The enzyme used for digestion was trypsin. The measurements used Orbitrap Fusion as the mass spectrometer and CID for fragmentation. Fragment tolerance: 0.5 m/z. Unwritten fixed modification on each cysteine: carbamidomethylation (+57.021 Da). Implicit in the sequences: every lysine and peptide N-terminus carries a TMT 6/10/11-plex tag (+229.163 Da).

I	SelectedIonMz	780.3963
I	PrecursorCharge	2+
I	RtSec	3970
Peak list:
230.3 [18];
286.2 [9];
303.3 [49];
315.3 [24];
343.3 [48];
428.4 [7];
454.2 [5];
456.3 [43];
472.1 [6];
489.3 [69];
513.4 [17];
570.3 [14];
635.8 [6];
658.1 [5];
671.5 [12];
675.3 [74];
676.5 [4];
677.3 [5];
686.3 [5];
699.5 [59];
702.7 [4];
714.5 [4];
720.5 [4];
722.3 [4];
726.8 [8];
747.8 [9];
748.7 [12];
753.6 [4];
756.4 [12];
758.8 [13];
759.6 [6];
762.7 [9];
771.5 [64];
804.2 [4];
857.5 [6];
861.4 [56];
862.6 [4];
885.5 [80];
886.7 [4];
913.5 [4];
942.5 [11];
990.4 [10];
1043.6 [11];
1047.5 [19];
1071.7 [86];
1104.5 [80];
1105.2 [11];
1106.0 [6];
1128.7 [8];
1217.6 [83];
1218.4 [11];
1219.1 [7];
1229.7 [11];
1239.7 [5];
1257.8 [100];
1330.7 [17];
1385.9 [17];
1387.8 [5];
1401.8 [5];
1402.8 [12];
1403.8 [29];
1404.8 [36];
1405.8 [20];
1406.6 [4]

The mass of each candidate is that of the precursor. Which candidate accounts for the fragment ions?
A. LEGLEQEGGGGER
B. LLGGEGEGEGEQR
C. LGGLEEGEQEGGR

Choice B (LLGGEGEGEGEQR). The b and y ions that match come to 5 for A, 21 for B and 9 for C.

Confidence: 99%
Fragment matches: 286.2 -> y2-NH3, 303.3 -> y2, 315.3 -> a1, 343.3 -> b1, 428.4 -> a2, 456.3 -> b2, 489.3 -> y4, 513.4 -> b3, 570.3 -> b4, 671.5 -> a5, 675.3 -> y6, 699.5 -> b5, 756.4 -> b6, 771.5 -> precursor-H2O^2, 857.5 -> a7, 861.4 -> y8, 862.6 -> y8 iso1, 885.5 -> b7, 886.7 -> b7 iso1, 942.5 -> b8, 990.4 -> y9, 1043.6 -> a9, 1047.5 -> y10, 1071.7 -> b9, 1104.5 -> y11, 1128.7 -> b10, 1217.6 -> y12, 1239.7 -> b11-H2O, 1257.8 -> b11